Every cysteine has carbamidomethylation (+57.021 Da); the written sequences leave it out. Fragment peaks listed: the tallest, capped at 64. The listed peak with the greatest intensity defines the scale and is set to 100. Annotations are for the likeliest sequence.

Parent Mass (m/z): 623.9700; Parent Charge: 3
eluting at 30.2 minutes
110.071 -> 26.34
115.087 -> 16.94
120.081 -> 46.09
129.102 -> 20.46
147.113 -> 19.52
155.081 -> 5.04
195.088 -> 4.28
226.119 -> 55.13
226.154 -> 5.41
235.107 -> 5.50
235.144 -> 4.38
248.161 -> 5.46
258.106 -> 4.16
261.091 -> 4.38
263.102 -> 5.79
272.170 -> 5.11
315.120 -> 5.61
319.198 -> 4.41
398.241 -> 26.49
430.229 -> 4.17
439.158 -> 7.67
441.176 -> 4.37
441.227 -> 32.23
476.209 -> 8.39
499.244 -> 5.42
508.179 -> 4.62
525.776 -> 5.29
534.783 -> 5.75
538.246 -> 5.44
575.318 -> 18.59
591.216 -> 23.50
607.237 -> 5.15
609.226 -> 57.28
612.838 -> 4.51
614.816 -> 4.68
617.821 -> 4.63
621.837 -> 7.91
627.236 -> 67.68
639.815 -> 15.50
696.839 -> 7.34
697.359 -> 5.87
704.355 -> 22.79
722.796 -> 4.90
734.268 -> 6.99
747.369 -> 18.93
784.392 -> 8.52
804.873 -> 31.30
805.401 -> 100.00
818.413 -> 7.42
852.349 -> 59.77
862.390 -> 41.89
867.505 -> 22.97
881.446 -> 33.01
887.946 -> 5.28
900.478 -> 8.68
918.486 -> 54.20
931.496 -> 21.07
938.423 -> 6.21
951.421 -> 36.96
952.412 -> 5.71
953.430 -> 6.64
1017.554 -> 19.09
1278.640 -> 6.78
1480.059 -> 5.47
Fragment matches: y1 147.113 | y2 248.161 | y3 319.198 | y5 575.318 | y6 704.355 | y7 805.401 | y8 918.486 | y9 1017.554 | y11 2+ 621.837 | b2 195.088 | b4 439.158 | b6 627.236 | b8 852.349 | b9 951.421 | b9 2+ 476.209 | y1-H2O 129.102 | y4-NH3 430.229 | y8-H2O 900.478 | y11-H2O 2+ 612.838 | b5-H2O 508.179 | b6-H2O 609.226 | PQ internal 226.119 | EQ internal 258.106 | immonium H 110.071
Potential peptides:
#1 HGEDSTPQVLTEQQATK with an M+1 precursor, 90%
Chemical formula: C77H125N23O31 | Share of listed intensity explained: 56% | Bond coverage: 11 of 16 | Species: Homo sapiens | Stretches of unproven order: H1-G2, E3-D4, S5-T6, P7-Q8

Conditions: The sample derives from Homo sapiens. The proteins had been digested by trypsin. Fragmentation technique: HCD.